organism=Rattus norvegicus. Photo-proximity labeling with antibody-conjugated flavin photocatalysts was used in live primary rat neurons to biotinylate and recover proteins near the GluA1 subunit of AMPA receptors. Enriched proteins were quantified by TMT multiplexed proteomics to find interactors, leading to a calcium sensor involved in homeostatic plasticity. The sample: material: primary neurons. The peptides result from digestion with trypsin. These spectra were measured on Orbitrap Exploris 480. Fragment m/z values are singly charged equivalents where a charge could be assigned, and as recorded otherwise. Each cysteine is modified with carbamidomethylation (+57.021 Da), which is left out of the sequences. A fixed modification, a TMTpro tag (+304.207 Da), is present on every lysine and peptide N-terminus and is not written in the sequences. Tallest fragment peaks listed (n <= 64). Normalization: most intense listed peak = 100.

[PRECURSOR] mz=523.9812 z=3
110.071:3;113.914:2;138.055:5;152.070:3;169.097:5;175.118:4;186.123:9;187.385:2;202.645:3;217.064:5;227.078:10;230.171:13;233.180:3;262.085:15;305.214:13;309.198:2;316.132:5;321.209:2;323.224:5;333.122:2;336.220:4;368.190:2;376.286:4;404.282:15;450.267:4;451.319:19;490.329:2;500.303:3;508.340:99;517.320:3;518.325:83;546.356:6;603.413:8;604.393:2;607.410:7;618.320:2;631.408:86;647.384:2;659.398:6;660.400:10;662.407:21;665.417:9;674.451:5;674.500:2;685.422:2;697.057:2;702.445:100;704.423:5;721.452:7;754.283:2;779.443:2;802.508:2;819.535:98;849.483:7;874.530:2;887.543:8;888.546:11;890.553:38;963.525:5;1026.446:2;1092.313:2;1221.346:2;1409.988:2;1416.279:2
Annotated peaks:
m/z 451.32: y1
m/z 508.34: y2
m/z 607.41: y3
m/z 721.45: y4
m/z 404.28: b1
m/z 518.33: b2
m/z 631.41: b3
m/z 702.45: b4
m/z 849.48: b5
m/z 963.53: b6
m/z 704.42: y4-NH3
m/z 685.42: b4-NH3
m/z 376.29: a1
m/z 490.33: a2
m/z 603.41: a3
m/z 674.45: a4
m/z 262.09: internal M(+15.99)N
m/z 333.12: internal AM(+15.99)N
m/z 305.21: whole tag
Hits:
1. VNLAM(+15.99)NVGK - secure
Modifications: oxidation on M5 | Molecular formula: C56[13C]14H122N14[15N]4O19S | Precursor mass error: +0.8 ppm | Observed mass: 1568.922 Da | Residues whose order the peaks leave open: none